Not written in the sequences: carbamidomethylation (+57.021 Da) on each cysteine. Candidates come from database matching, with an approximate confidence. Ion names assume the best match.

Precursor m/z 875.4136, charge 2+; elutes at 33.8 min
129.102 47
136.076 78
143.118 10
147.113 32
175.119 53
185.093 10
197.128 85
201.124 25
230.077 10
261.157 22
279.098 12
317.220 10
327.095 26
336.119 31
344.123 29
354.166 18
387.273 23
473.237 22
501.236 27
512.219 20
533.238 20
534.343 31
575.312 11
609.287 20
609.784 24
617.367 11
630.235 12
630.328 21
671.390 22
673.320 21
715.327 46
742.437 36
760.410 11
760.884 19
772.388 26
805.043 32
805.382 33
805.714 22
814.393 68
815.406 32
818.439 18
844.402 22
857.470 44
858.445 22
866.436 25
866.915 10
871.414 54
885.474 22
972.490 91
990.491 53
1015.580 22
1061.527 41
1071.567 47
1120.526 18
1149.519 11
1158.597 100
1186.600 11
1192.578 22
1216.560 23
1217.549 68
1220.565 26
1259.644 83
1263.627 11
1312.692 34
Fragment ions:
m/z 175.119: y(1)
m/z 230.077: b(2)
m/z 327.095: b(4)-NH3
m/z 344.123: b(4)
m/z 387.273: y(3)
m/z 534.343: y(4)
m/z 630.328: y(11)++
m/z 671.390: y(5)
m/z 742.437: y(6)
m/z 760.884: y(14)++
m/z 857.470: y(7)
m/z 866.915: precursor-NH3++
m/z 972.490: y(8)
m/z 1071.567: y(9)
m/z 1158.597: y(10)
m/z 1259.644: y(11)
Likeliest peptide: DNGGFTSVDDAHFLVR
Confidence: 99%
Precursor mass error: +0.5 ppm; Intensity explained: 32%; Cleavages seen: 12 of 15; Precursor neutral mass: 1748.813 Da

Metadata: The sample originates from Homo sapiens. Conditions of this sample: run type: fraction series; strain: Hep3B; material: cells; health: hepatocellular carcinoma; method: Q Exactive, data-dependent LC-MS/MS; fraction: fraction 3. The peptide ions were fragmented by HCD.